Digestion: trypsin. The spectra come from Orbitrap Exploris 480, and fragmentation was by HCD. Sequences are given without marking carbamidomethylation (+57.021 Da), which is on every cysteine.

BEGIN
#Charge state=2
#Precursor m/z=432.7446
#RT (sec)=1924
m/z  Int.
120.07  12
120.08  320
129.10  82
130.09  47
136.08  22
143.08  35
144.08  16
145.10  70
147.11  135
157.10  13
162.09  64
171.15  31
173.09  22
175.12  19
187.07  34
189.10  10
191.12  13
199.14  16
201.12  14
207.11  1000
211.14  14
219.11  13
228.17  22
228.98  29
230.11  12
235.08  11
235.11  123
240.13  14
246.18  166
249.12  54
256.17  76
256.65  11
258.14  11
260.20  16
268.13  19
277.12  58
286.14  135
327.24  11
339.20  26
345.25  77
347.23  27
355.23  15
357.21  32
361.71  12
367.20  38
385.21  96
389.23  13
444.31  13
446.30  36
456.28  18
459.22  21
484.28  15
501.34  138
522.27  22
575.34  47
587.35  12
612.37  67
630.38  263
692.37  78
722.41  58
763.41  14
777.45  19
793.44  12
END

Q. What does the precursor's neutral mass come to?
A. By the relation M = (m/z − 1.00728) × 2, M is 863.475 Da.

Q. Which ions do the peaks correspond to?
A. 120.08: immonium F; 129.10: y1-H2O; 130.09: y1-NH3; 143.08: b2; 147.11: y1; 228.17: y2-H2O; 246.18: y2; 347.23: y3; 361.71: y6++; 446.30: y4; 575.34: y5; 722.41: y6; 793.44: y7

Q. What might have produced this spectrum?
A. {"AAFEVTVK": "very strong, 99%"}